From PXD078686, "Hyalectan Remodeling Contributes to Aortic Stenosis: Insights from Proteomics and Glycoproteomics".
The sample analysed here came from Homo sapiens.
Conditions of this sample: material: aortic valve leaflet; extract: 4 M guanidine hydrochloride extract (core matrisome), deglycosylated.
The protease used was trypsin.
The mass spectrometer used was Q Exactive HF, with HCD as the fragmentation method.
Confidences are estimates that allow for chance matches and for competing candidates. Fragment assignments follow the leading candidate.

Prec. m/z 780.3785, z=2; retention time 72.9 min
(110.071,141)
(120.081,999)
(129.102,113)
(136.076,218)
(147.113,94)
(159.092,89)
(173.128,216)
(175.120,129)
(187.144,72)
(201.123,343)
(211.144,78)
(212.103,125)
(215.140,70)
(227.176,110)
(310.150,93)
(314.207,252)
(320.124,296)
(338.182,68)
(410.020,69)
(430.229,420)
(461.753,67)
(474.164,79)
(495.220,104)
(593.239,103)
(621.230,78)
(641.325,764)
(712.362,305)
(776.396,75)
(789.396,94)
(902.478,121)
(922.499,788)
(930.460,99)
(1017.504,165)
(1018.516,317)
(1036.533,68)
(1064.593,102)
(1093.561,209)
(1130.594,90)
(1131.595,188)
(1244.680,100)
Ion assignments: 147.113 [y1]; 430.229 [y4]; 641.325 [y6]; 712.362 [y7]; 922.499 [y9]; 461.753 [y9++]; 1036.533 [y10]; 1093.561 [y11]; 320.124 [b3]; 129.102 [y1-H2O]; 621.230 [b6-NH3]; 211.144 [internal PL]; 212.103 [internal NP]; 495.220 [internal PNPAD]; 120.081 [imm(F)]
Best candidate: DGFFGNPLAPNPADK
Probability: 99%
PTMs: none
Precursor mass error: +0.5 ppm
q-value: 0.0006
From protein: Laminin subunit gamma-1 (LAMC1, P11047)
Protein positions: 866-880
Taxon: Homo sapiens
Observed mass: 1558.742 Da